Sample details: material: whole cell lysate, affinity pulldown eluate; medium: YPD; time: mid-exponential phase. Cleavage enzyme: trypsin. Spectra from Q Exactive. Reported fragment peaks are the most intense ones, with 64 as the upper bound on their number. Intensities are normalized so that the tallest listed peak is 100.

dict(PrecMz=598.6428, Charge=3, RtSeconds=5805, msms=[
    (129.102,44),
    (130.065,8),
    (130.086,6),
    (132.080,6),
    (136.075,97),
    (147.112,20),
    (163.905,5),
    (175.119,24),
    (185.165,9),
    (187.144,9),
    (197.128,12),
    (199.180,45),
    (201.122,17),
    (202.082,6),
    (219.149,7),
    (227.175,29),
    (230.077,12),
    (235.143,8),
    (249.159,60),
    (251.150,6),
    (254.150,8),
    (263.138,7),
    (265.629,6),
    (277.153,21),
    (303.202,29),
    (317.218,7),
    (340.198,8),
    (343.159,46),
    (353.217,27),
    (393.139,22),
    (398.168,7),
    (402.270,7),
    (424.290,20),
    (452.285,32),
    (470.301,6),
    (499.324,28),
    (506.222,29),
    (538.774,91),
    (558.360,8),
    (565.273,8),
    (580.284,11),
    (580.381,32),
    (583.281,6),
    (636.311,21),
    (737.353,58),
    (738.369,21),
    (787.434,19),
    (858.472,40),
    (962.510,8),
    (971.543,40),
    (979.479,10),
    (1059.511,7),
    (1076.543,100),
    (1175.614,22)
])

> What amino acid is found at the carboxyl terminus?
R (arginine).

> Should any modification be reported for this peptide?
Yes. Modification entry: a diglycine remnant of ubiquitin on K8.

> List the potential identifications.
  LYNDIVPK[+114.0429]TAENFR (90%)

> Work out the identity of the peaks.
y1 +R (175.119) | y4 +ENF (565.273) | y5 +A (636.311) | y6 +T (737.353) | y7 +K[+114.0429] (979.479) | y8 +P (1076.543) | y8(2+) (538.774) | y9 +V (1175.614) | b2 +LY (277.153) | b4 +ND (506.222) | y8-NH3 (1059.511) | a2 (249.159) | VP internal (197.128) | ND-CO internal (202.082) | ND internal (230.077) | PK[+114.0429] internal (340.198) | NDI internal (343.159) | YND internal (393.139) | Y immonium (136.075)

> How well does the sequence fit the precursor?
Error -2.4 ppm vs. calculated m/z 598.6442.

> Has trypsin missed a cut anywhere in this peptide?
None present.